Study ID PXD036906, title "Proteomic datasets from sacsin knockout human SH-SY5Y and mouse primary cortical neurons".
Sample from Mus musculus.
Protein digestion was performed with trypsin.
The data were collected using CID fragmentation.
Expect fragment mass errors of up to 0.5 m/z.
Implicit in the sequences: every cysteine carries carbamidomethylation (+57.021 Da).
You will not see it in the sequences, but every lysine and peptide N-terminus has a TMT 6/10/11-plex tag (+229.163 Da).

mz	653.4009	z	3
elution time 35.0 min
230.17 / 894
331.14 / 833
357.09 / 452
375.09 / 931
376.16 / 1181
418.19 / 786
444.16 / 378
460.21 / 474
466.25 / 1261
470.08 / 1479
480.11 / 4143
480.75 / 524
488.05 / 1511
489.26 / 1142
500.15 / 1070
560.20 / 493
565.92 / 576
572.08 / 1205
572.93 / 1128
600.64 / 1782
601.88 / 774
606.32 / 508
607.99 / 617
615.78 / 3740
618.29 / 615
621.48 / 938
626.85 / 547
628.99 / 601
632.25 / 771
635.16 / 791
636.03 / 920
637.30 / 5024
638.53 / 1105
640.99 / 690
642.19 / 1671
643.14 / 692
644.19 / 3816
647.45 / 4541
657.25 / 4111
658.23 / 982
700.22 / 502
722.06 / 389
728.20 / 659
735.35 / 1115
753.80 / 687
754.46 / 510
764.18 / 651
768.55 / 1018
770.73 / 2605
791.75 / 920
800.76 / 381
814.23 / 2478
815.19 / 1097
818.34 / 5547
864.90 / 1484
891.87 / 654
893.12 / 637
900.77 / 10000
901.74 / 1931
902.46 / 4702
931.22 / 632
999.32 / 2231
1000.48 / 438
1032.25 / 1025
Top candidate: TSPSKPSSAPALK [99%]
PTMs: only the fixed ones
Elemental formula: C79[13C]12H155N18[15N]3O25
Theoretical neutral mass: 1957.1817 Da
Bonds covered: 10 of 12
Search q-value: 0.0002
Source protein: Microtubule-associated protein 4 (Map4, P27546)
Neutral mass: 1957.181 Da
Fragment ions:
- 902.46: y(7)
- 647.45: prec-H2O+++
- 480.11: b(5)++
- 657.25: y(4)
- 615.78: b(8)++
- 770.73: y(11)++
- 814.23: y(12)++
- 572.08: b(7)++
- 376.16: y(1)
- 489.26: y(2)
- 735.35: b(11)++
- 500.15: y(8)++
- 658.23: y(4) isotope
- 791.75: b(12)++
- 331.14: b(1)
- 418.19: b(2)
- 560.20: y(3)